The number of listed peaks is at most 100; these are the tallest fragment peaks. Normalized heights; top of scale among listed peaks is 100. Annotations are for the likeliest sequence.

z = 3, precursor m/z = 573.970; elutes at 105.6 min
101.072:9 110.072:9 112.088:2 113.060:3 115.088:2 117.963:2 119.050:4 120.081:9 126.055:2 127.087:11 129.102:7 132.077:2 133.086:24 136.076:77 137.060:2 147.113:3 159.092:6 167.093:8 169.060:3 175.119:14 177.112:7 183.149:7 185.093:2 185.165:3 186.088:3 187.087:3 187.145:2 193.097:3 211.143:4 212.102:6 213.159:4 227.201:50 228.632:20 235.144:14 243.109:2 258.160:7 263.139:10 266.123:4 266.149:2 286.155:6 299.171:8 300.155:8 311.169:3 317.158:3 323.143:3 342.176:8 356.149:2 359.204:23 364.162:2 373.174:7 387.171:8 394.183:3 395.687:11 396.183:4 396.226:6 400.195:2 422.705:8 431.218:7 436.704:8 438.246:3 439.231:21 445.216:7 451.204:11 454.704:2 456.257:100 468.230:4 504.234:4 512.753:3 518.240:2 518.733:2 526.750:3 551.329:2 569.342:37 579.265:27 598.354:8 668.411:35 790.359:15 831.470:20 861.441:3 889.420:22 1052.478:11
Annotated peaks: Q immonium (101.072), H immonium (110.072), R-NH3 immonium (112.088), Y immonium (136.076), b2-NH3 (169.060), y1 (175.119), int. LP-CO (183.149), int. PS (185.093), int. VL-CO (185.165), b2 (186.088), int. LP (211.143), int. PN (212.102), int. VL (213.159), y4++ (228.632), int. VY-CO (235.144), int. VY (263.139), int. AH[Carbamidomethyl] (266.123), y3-NH3 (342.176), y3 (359.204), b7-NH3++ (387.171), int. QAH[Carbamidomethyl] (394.183), b7++ (395.687), b8-NH3++ (436.704), y4-H2O (438.246), y4-NH3 (439.231), b8++ (445.216), b4 (451.204), y4 (456.257), b9-NH3++ (518.240), b9++ (526.750), y5-H2O (551.329), y5 (569.342), b5 (579.265), y6 (668.411), b7 (790.359), y7 (831.470), b8 (889.420)
Call: GQAH[Carbamidomethyl]QPNVYVLPPSR (60%); [Carbamidomethyl]-GQAHQPNVYVLPPSR (10%)
Too few site-determining ions to place the modification firmly.

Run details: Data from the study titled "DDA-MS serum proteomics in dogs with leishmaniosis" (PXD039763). The sample under study is from Canis lupus familiaris. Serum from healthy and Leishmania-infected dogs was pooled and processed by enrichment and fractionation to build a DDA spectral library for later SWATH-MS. Sample conditions: material: serum; extract: SCX elution 100 mM NH4HCO3. Digestion protease: trypsin. Spectra from Q Exactive.